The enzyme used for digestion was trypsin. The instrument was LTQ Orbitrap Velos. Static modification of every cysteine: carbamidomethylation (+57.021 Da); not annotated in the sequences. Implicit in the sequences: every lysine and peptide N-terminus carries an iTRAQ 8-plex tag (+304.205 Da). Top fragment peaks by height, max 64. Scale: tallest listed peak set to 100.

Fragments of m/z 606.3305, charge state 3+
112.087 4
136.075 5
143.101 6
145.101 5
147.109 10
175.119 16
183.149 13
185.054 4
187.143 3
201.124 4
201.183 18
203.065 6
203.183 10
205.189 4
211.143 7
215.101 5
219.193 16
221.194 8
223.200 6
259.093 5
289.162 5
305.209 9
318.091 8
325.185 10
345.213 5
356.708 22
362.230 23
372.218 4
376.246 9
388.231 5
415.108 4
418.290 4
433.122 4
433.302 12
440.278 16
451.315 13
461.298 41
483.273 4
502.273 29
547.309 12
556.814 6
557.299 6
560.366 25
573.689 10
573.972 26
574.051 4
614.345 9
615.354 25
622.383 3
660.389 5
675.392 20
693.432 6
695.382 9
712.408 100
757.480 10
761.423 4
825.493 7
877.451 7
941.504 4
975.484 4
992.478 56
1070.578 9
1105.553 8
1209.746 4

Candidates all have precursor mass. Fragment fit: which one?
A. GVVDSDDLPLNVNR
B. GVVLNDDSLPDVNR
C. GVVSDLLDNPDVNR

A, peptide GVVDSDDLPLNVNR.

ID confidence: 0.99
Assignments: {"175.119": "y1 +R", "289.162": "y2 +N", "388.231": "y3 +V", "502.273": "y4 +N", "615.354": "y5 +L", "712.408": "y6 +P", "356.708": "y6++", "825.493": "y7 +L", "362.230": "b1 +G", "461.298": "b2 +V", "560.366": "b3 +V", "675.392": "b4 +D", "877.451": "b6 +SD", "992.478": "b7 +D", "1105.553": "b8 +L", "695.382": "y6-NH3", "433.302": "a2", "183.149": "internal LP-CO", "185.054": "internal DS-H2O", "203.065": "internal DS", "211.143": "internal LP", "215.101": "internal VD", "318.091": "internal DSD", "325.185": "internal PLN", "112.087": "immonium R-NH3", "305.209": "cleaved tag"}